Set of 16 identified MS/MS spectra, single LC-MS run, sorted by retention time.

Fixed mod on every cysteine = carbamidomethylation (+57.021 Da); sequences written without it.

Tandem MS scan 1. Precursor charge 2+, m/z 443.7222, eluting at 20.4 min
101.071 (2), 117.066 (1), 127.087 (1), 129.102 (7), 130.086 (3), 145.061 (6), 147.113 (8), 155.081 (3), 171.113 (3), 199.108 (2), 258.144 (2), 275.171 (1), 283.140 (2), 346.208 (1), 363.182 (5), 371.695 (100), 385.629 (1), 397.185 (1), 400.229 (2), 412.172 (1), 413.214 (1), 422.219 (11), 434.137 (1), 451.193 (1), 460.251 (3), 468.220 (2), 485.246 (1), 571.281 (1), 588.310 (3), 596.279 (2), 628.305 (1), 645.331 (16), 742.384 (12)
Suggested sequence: [Carbamyl]-TPGQNAQK
Reliability: confident, 99%
Peak annotations: Q immonium (101.071); a1 (117.066); internal PG-CO (127.087); y1-H2O (129.102); y1-NH3 (130.086); b1 (145.061); y1 (147.113); internal PG (155.081); y2-NH3 (258.144); y2 (275.171); internal PGQ (283.140); y3 (346.208); y7-NH3++ (363.182); y7++ (371.695); internal PGQN (397.185); y4 (460.251); internal PGQNA (468.220); y5-NH3 (571.281); y5 (588.310); internal PGQNAQ (596.279); y6-NH3 (628.305); y6 (645.331); y7 (742.384)

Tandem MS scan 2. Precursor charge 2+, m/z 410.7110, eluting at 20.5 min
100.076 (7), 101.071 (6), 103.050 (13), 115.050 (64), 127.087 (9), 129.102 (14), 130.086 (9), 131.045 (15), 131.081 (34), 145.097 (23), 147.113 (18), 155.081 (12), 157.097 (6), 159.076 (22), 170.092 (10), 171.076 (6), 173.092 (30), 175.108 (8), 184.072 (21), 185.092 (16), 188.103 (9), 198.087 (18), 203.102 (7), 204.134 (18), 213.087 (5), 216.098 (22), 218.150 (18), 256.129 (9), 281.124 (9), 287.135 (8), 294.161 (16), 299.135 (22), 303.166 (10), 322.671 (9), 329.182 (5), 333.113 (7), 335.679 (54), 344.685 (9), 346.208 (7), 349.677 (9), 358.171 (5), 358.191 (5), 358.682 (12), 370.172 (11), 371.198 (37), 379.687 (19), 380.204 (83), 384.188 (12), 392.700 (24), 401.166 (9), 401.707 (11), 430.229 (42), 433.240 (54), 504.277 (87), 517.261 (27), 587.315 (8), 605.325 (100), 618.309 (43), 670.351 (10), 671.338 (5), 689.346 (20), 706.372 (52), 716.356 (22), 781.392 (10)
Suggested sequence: [Carbamyl]-ATTASQAK
Reliability: confident, 99%
Peak annotations: Q immonium (101.071); b1 (115.050); y1-H2O (129.102); y1-NH3 (130.086); internal AS-CO (131.081); internal TA-CO (145.097); y1 (147.113); internal TA-H2O (155.081); internal AS (159.076); internal TA (173.092); internal TT-CO (175.108); internal TT-H2O (185.092); a2 (188.103); b2-H2O (198.087); internal TT (203.102); b2 (216.098); y2 (218.150); internal ASQ (287.135); y6-H2O++ (294.161); b3-H2O (299.135); y6++ (303.166); y3-NH3 (329.182); y7-H2O++ (344.685); y3 (346.208); internal ASQA (358.171); b4-H2O (370.172); precursor-H2O++ (401.707); y4 (433.240); y5 (504.277); y6-H2O (587.315); y6 (605.325); y7-NH3 (689.346); y7 (706.372)

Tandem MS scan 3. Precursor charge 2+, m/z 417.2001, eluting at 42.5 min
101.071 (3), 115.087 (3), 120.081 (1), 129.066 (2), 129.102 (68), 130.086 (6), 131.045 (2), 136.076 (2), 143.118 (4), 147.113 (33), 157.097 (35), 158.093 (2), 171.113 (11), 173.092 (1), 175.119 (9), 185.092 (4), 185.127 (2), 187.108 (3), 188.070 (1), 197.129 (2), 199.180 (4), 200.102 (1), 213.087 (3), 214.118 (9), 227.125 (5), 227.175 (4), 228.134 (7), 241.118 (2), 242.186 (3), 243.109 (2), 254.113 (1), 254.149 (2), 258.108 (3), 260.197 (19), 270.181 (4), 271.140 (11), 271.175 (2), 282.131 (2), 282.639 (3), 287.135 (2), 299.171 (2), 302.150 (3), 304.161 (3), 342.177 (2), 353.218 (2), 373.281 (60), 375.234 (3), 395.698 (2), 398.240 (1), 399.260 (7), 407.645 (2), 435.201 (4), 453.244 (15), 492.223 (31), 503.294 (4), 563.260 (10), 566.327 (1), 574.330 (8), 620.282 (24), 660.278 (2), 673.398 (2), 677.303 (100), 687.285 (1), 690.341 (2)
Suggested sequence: [Carbamyl]-LGGAGMER
Reliability: confident, 99%
Peak annotations: internal GA-CO (101.071); internal GA (129.066); a1 (129.102); b1 (157.097); y1-NH3 (158.093); y1 (175.119); b2 (214.118); internal GGAG (243.109); b3 (271.140); y5++ (282.131); y2-NH3 (287.135); y2 (304.161); b4 (342.177); y3 (435.201); y4 (492.223); y5 (563.260); y6 (620.282); y7-NH3 (660.278); y7 (677.303)

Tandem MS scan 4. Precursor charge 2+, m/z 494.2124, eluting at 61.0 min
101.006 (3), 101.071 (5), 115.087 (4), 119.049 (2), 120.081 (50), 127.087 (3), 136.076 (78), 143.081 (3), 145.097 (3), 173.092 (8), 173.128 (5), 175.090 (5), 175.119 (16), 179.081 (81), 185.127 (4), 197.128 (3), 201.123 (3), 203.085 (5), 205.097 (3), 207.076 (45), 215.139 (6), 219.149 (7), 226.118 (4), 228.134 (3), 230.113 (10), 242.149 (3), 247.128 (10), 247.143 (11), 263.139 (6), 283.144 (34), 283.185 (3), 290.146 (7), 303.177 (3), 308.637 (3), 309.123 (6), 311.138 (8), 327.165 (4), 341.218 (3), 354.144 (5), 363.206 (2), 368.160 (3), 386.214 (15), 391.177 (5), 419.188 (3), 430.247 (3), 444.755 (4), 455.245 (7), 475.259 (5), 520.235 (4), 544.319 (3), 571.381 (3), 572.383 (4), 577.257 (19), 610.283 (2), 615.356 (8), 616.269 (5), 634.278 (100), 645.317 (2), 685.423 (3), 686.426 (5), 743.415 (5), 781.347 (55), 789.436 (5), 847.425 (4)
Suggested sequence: [Carbamyl]-YFGGTEDR
Reliability: confident, 99%
Peak annotations: F immonium (120.081); Y immonium (136.076); y1 (175.119); a1 (179.081); internal FG (205.097); b1 (207.076); y2 (290.146); y6-H2O++ (308.637); b2 (354.144); y7++ (391.177); y3 (419.188); y4 (520.235); y5 (577.257); y6-H2O (616.269); y6 (634.278); y7 (781.347)

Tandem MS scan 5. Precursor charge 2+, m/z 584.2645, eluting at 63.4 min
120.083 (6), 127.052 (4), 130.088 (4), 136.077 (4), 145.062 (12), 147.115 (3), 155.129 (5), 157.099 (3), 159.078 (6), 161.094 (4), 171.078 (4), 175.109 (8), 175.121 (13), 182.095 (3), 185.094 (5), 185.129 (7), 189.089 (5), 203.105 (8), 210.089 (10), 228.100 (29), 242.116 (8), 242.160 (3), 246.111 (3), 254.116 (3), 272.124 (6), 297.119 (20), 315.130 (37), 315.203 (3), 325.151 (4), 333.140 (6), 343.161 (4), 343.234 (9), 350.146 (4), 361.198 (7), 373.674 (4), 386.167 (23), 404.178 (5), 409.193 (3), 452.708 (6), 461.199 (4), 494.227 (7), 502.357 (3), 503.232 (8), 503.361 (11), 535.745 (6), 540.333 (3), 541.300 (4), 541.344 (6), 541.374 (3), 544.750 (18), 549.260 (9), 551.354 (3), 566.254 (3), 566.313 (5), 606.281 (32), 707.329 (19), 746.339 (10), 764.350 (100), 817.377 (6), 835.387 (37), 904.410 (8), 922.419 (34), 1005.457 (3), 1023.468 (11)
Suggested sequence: [Carbamyl]-TTSAGTGGMWR
Reliability: confident, 99%
Peak annotations: b1 (145.062); internal SA (159.078); internal TS-H2O (171.078); y1 (175.121); internal TS (189.089); b2-H2O (228.100); b2 (246.111); b3-H2O (315.130); b3 (333.140); y2 (361.198); y7-H2O++ (373.674); b4-H2O (386.167); b4 (404.178); y8-H2O++ (409.193); y9-H2O++ (452.708); b5 (461.199); y10-H2O++ (503.232); y4 (549.260); y5 (606.281); y6 (707.329); y7-H2O (746.339); y7 (764.350); y8-H2O (817.377); y8 (835.387); y9-H2O (904.410); y9 (922.419); y10-H2O (1005.457); y10 (1023.468)

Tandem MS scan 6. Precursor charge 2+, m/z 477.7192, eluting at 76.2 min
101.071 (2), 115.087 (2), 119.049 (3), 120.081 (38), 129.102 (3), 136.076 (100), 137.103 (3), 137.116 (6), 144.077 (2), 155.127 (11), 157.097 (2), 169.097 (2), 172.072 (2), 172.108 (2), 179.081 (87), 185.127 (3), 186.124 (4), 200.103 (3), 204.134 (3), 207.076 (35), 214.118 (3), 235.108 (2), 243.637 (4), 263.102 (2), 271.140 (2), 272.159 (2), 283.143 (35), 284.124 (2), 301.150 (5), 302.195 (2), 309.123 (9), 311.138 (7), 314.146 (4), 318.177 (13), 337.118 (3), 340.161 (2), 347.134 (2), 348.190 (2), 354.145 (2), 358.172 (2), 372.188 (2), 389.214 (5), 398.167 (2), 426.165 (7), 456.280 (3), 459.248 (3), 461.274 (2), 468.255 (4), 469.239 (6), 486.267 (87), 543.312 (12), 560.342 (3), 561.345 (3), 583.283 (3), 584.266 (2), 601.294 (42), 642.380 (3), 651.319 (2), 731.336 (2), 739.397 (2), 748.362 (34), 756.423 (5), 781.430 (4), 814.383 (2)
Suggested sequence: [Carbamyl]-YFDPANGK
Reliability: confident, 99%
Peak annotations: F immonium (120.081); y1-H2O (129.102); Y immonium (136.076); internal NG-CO (144.077); internal PA (169.097); internal NG (172.072); a1 (179.081); y2-H2O (186.124); y2 (204.134); b1 (207.076); internal FD-CO (235.108); y5++ (243.637); internal FD (263.102); internal DPA (284.124); y6++ (301.150); y3 (318.177); internal PANG (340.161); b2 (354.145); y4-NH3 (372.188); y4 (389.214); internal DPAN (398.167); y5-NH3 (469.239); y5 (486.267); y6-H2O (583.283); y6-NH3 (584.266); y6 (601.294); y7-NH3 (731.336); y7 (748.362)

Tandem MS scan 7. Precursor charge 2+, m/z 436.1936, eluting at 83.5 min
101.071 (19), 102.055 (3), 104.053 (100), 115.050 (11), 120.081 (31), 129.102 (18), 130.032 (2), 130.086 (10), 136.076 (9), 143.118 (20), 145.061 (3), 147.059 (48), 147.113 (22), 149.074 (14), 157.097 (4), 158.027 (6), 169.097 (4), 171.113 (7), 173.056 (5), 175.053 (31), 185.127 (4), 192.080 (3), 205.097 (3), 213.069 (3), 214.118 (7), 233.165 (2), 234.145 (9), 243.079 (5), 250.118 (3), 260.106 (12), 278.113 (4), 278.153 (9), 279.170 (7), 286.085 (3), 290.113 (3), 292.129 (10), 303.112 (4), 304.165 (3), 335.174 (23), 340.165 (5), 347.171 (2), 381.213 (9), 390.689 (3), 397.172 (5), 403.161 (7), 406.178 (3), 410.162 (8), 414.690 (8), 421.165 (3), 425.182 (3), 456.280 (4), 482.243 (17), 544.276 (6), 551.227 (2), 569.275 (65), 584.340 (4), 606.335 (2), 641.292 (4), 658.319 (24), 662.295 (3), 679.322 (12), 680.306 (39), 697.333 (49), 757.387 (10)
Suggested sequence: [Carbamyl]-MQSFGMK
Reliability: confident, 99%
Peak annotations: Q immonium (101.071); M immonium (104.053); F immonium (120.081); y1-H2O (129.102); y1-NH3 (130.086); a1 (147.059); y1 (147.113); b1 (175.053); internal FG (205.097); y2 (278.153); b2-NH3 (286.085); internal SFG (292.129); b2 (303.112); y3 (335.174); y6-H2O++ (340.165); y4 (482.243); y5 (569.275); y6-H2O (679.322); y6-NH3 (680.306); y6 (697.333)

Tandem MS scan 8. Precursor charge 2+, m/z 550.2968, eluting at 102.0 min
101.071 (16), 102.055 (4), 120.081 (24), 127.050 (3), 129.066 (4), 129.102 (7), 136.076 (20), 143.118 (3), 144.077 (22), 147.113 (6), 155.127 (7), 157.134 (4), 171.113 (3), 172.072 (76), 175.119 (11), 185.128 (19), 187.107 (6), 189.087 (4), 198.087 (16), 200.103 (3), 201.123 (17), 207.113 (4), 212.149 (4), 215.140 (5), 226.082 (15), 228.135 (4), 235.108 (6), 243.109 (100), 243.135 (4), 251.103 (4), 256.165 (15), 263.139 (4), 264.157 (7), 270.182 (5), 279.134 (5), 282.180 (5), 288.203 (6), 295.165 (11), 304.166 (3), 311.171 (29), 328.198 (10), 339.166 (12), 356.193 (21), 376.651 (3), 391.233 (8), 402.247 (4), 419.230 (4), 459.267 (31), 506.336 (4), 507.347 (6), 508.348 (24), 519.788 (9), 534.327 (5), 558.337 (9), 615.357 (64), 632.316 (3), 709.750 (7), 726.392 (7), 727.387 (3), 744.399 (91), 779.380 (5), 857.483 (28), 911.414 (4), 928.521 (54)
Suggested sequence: [Carbamyl]-QAIEGVGNLR
Reliability: confident, 99%
Peak annotations: Q immonium (101.071); E immonium (102.055); a1 (144.077); internal AI-CO (157.134); b1 (172.072); y1 (175.119); internal AI (185.128); internal IE-CO (215.140); b2-NH3 (226.082); internal NL (228.135); b2 (243.109); internal IE (243.135); y2 (288.203); a3 (328.198); b3-NH3 (339.166); b3 (356.193); y3 (402.247); y4 (459.267); y5 (558.337); y6 (615.357); y7-H2O (726.392); y7 (744.399); y8 (857.483); y9 (928.521)

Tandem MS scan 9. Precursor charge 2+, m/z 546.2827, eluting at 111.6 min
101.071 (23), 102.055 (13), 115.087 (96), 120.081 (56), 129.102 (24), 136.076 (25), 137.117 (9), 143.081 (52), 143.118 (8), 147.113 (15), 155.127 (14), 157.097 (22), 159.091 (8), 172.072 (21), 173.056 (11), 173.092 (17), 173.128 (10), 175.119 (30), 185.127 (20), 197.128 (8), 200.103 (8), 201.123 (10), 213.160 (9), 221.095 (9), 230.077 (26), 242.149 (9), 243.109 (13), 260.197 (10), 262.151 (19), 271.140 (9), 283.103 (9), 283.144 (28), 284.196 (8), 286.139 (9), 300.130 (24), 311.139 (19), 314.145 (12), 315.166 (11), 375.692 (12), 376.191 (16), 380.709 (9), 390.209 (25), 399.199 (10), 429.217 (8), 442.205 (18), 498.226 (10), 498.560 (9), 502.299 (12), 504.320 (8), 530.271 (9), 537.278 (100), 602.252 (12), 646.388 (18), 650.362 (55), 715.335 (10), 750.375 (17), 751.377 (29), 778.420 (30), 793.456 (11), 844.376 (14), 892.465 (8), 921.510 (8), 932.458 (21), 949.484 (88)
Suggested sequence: [Carbamyl]-VGNQIFQSR
Reliability: confident, 99%
Peak annotations: Q immonium (101.071); a1 (115.087); F immonium (120.081); b1 (143.081); internal GN (172.072); y1 (175.119); b2 (200.103); internal QI (242.149); internal NQ (243.109); y2 (262.151); internal GNQ (300.130); b3 (314.145); y6-H2O++ (380.709); y3 (390.209); b4 (442.205); y4 (537.278); y5 (650.362); y6 (778.420); y7 (892.465); y8-NH3 (932.458); y8 (949.484)

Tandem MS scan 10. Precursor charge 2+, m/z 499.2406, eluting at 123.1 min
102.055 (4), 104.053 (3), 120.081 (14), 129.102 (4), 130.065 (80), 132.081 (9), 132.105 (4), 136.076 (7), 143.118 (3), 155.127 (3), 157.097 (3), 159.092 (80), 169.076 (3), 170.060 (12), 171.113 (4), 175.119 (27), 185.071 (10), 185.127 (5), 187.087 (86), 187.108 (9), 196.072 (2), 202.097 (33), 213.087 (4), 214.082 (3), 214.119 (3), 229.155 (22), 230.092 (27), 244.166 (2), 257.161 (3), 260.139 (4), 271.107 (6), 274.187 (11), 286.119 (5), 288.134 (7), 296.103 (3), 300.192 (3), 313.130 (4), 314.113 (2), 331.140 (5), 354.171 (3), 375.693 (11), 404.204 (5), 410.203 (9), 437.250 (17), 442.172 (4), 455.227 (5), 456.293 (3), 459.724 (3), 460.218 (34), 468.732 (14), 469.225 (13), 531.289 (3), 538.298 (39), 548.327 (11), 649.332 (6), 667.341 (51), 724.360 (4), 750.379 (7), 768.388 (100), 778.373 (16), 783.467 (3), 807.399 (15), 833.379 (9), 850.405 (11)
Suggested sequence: [Carbamyl]-WTETYVR
Reliability: confident, 99%
Peak annotations: E immonium (102.055); Y immonium (136.076); W immonium (159.092); y1 (175.119); a1 (202.097); b1 (230.092); y2-NH3 (257.161); y2 (274.187); b2-H2O (313.130); b2 (331.140); y6-H2O++ (375.693); y3 (437.250); b3-H2O (442.172); y4 (538.298); y5-H2O (649.332); y5 (667.341); y6-H2O (750.379); y6 (768.388)

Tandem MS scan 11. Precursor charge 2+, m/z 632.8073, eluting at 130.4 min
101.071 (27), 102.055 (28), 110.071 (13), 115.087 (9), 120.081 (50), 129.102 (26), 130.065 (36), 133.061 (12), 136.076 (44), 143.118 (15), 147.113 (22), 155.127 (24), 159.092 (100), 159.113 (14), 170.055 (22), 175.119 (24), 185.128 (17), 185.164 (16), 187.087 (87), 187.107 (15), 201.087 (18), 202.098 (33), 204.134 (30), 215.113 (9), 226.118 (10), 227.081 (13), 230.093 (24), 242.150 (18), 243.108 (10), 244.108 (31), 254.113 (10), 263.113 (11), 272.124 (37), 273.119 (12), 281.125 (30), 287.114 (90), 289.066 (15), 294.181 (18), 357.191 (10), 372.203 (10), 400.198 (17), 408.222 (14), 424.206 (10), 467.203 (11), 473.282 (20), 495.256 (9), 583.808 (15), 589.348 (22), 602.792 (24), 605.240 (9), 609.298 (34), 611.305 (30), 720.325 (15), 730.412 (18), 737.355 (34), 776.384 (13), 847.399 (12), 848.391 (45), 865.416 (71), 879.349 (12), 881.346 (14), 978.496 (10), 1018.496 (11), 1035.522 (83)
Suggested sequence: [Carbamyl]-WGIQQNSGFGK
Reliability: confident, 99%
Peak annotations: Q immonium (101.071); F immonium (120.081); y1-H2O (129.102); y1 (147.113); W immonium (159.092); y2-NH3 (187.107); a1 (202.098); y2 (204.134); internal QN-CO (215.113); b1 (230.093); internal IQ (242.150); internal QN (243.108); b2 (287.114); a3 (372.203); b3 (400.198); y4 (408.222); y8-H2O++ (424.206); y5 (495.256); y6 (609.298); y7-NH3 (720.325); y7 (737.355); y8-H2O (847.399); y8-NH3 (848.391); y8 (865.416); y9 (978.496); y10-NH3 (1018.496); y10 (1035.522)

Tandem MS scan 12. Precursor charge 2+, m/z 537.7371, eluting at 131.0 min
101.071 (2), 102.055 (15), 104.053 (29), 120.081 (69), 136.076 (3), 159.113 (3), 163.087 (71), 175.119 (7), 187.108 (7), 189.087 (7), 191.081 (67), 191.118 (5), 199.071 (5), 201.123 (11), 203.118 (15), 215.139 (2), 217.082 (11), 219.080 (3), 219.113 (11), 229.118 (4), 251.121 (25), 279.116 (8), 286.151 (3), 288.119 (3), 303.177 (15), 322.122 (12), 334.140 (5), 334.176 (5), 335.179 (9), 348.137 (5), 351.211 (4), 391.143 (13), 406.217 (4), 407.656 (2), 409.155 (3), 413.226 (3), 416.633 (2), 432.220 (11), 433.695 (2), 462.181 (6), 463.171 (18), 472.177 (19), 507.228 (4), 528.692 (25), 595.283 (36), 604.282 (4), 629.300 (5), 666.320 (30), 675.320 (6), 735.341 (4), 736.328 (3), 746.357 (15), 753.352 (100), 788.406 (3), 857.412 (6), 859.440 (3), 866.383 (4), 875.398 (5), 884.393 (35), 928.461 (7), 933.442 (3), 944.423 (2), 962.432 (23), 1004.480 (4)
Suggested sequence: [Carbamyl]-FMSAYEQR
Reliability: confident, 99%
Peak annotations: Q immonium (101.071); E immonium (102.055); M immonium (104.053); F immonium (120.081); Y immonium (136.076); a1 (163.087); y1 (175.119); b1 (191.081); internal MS (219.080); y2-NH3 (286.151); y2 (303.177); b2 (322.122); b3-H2O (391.143); b3 (409.155); y3 (432.220); y7-H2O++ (433.695); b4-H2O (462.181); y4 (595.283); y5 (666.320); y6-H2O (735.341); y6-NH3 (736.328); y6 (753.352); y7-H2O (866.383); y7 (884.393)

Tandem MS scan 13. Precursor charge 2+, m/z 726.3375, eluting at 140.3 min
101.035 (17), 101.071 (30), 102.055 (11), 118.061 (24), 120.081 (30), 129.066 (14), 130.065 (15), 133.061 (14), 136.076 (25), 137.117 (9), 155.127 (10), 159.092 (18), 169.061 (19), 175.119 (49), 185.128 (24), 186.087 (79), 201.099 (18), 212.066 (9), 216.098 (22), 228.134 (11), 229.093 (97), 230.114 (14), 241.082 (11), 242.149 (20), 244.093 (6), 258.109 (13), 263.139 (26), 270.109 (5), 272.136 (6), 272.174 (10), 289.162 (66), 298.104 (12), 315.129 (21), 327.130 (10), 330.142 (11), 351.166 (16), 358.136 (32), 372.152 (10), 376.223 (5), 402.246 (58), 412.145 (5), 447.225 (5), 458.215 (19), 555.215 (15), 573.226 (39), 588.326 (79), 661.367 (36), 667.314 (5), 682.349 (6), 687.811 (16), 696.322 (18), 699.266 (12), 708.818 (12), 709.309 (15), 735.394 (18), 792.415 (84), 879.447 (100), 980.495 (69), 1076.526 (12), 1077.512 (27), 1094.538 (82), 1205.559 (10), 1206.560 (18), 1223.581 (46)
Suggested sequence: [Carbamyl]-GQENTSGFWLNR
Reliability: confident, 99%
Peak annotations: b1 (101.035); Q immonium (101.071); E immonium (102.055); F immonium (120.081); W immonium (159.092); y1 (175.119); a2 (201.099); b2-NH3 (212.066); internal NT (216.098); internal LN (228.134); b2 (229.093); internal QE-CO (230.114); internal EN (244.093); internal QE (258.109); y2-NH3 (272.136); y2 (289.162); a3 (330.142); b3 (358.136); internal QEN (372.152); y3 (402.246); b5-H2O (555.215); b5 (573.226); y4 (588.326); y11-H2O++ (667.314); b7-H2O (699.266); y5 (735.394); y6 (792.415); y7 (879.447); y8 (980.495); y9-H2O (1076.526); y9-NH3 (1077.512); y9 (1094.538); y10-NH3 (1206.560); y10 (1223.581)

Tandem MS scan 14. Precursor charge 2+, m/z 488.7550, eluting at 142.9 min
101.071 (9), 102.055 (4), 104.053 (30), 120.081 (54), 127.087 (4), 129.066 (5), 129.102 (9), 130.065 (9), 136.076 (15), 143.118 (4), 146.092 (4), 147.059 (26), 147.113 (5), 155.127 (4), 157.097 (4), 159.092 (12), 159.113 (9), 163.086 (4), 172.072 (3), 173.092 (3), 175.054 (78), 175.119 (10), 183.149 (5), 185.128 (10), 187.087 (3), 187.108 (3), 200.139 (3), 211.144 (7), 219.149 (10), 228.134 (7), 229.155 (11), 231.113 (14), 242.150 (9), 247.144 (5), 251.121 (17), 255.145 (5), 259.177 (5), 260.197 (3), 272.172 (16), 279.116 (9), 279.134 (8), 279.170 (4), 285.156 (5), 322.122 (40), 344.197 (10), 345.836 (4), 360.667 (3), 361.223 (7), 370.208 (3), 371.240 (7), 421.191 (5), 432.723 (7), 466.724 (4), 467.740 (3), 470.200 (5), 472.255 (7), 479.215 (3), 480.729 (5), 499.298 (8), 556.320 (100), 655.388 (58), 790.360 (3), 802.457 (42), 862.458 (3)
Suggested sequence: [Carbamyl]-MFVGQVPR
Reliability: confident, 99%
Peak annotations: Q immonium (101.071); M immonium (104.053); F immonium (120.081); internal VG-CO (129.102); a1 (147.059); internal VG (157.097); b1 (175.054); y1 (175.119); internal QV-CO (200.139); internal FV-CO (219.149); internal QV (228.134); internal FV (247.144); y2-NH3 (255.145); y2 (272.172); internal VGQ (285.156); b2 (322.122); y3 (371.240); b3 (421.191); y4 (499.298); y5 (556.320); y6 (655.388); y7 (802.457)

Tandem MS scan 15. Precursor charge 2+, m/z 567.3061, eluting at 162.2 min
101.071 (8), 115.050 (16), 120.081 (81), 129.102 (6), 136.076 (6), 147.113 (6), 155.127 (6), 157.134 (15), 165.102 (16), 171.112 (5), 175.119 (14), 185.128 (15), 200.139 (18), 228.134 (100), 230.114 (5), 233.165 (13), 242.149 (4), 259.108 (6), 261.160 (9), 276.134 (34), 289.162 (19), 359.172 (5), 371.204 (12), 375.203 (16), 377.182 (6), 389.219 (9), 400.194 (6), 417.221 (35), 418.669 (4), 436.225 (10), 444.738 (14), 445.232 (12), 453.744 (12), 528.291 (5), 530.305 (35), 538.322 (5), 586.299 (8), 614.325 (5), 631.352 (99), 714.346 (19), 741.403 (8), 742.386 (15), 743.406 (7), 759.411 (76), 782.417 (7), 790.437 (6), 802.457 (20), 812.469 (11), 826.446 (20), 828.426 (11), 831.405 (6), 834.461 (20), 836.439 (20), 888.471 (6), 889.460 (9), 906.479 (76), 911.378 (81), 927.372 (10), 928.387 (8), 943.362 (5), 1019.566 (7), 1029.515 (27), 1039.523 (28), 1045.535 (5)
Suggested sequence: [Carbamyl]-AIFQTIQNR
Reliability: confident, 99%
Peak annotations: Q immonium (101.071); b1 (115.050); F immonium (120.081); y1 (175.119); a2 (200.139); b2 (228.134); internal QT (230.114); internal IF-CO (233.165); internal IQ (242.149); internal IF (261.160); internal FQ (276.134); y2 (289.162); internal FQT-H2O (359.172); y6-H2O++ (371.204); b3 (375.203); internal FQT (377.182); internal IFQ (389.219); y3-NH3 (400.194); y3 (417.221); y7-H2O++ (444.738); y7-NH3++ (445.232); y7++ (453.744); y4 (530.305); b5-H2O (586.299); y5-NH3 (614.325); y5 (631.352); y6-H2O (741.403); y6-NH3 (742.386); y6 (759.411); b7-NH3 (828.426); y7-H2O (888.471); y7-NH3 (889.460); y7 (906.479); y8 (1019.566)

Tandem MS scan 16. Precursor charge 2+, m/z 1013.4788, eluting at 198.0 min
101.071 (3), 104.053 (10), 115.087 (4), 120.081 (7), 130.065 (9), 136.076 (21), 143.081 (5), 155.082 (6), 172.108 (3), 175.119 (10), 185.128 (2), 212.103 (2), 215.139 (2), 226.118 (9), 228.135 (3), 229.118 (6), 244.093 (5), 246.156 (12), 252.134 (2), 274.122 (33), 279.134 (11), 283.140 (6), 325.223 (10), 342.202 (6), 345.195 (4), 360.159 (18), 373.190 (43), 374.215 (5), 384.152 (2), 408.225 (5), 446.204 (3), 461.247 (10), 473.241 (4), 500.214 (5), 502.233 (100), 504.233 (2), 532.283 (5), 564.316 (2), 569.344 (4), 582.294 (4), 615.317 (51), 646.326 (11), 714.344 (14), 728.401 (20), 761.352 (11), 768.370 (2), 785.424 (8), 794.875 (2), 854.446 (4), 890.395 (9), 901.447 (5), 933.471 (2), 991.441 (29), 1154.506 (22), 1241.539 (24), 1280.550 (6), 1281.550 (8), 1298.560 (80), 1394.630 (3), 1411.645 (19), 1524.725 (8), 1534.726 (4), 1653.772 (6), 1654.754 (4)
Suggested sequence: [Carbamyl]-VMVELLGSYTEDNASQAR
Reliability: confident, 99%
Peak annotations: Q immonium (101.071); M immonium (104.053); a1 (115.087); Y immonium (136.076); b1 (143.081); y1 (175.119); internal VE (229.118); y2 (246.156); b2 (274.122); internal VEL (342.202); a3 (345.195); internal MVE (360.159); b3 (373.190); y3 (374.215); y4 (461.247); internal MVEL (473.241); b4 (502.233); y5 (532.283); b5 (615.317); y6 (646.326); b6 (728.401); y7 (761.352); b7 (785.424); b8-H2O (854.446); y8 (890.395); y9 (991.441); y10 (1154.506); y11 (1241.539); y12-H2O (1280.550); y12-H2O 13C (1281.550); y12 (1298.560); y13 (1411.645); y14 (1524.725); y15 (1653.772)

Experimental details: The sample comes from Homo sapiens. Sample conditions: material: cells; strain: 143B.TK- and its rho0 derivative (mixed); method: SILAC labelling, Q Exactive; silac mix: rho0 cells versus parental 143B.TK- cells. The sample was digested using trypsin. Peptides were fragmented with HCD.